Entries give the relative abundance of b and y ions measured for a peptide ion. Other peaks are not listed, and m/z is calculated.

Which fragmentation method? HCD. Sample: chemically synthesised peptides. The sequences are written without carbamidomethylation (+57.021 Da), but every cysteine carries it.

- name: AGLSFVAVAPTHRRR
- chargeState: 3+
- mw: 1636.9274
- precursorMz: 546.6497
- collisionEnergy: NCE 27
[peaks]
129.066 0.02 <b2>,
175.119 0.08 <y1>,
242.150 0.09 <b3>,
329.182 0.09 <b4>,
411.744 0.06 <y6++>,
447.262 0.13 <y7++>,
476.250 0.05 <b5>,
496.797 0.28 <y8++>,
532.315 1.00 <y9++>,
575.319 0.03 <b6>,
581.849 0.91 <y10++>,
655.384 0.64 <y11++>,
698.900 0.93 <y12++>,
755.442 0.05 <y13++>,
783.952 0.06 <y14++>

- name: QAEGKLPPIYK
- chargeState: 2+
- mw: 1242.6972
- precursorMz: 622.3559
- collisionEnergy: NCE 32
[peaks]
147.113 0.25 <y1>,
200.103 0.13 <b2>,
310.176 0.47 <y2>,
329.146 0.08 <b3>,
386.167 0.01 <b4>,
411.229 0.02 <b8++>,
423.260 0.03 <y3>,
458.287 0.05 <y8++>,
514.262 0.02 <b5>,
520.313 0.13 <y4>,
522.808 0.04 <y9++>,
549.303 0.02 <b10++>,
558.327 0.08 <y10++>,
617.366 1.00 <y5>,
627.346 0.09 <b6>,
724.399 0.01 <b7>,
730.450 0.23 <y6>,
821.452 0.01 <b8>,
858.545 0.04 <y7>,
915.566 0.16 <y8>,
934.536 0.04 <b9>,
1044.609 0.15 <y9>,
1097.599 0.02 <b10>,
1115.646 0.04 <y10>

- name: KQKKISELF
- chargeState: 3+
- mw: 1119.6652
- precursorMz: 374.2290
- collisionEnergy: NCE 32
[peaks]
166.086 1.00 <y1>,
257.161 0.06 <b2>,
279.170 0.02 <y2>,
313.721 0.02 <b5++>,
357.237 0.02 <b6++>,
385.256 0.05 <b3>,
421.758 0.12 <b7++>,
478.300 0.06 <b8++>,
513.351 0.04 <b4>,
626.435 0.06 <b5>,
713.467 0.02 <b6>,
842.509 0.05 <b7>

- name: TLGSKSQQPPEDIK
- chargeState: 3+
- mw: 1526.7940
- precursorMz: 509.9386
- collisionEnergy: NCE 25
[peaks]
147.113 0.02 <y1>,
215.139 0.16 <b2>,
260.197 0.10 <y2>,
349.690 0.04 <y6++>,
415.722 0.01 <b8++>,
504.266 0.02 <y4>,
585.312 0.02 <y10++>,
601.319 0.04 <y5>,
628.828 0.02 <y11++>,
657.338 1.00 <y12++>,
698.372 0.21 <y6>,
702.378 0.02 <b7>,
713.880 0.06 <y13++>,
830.437 0.03 <b8>,
1041.521 0.02 <y9>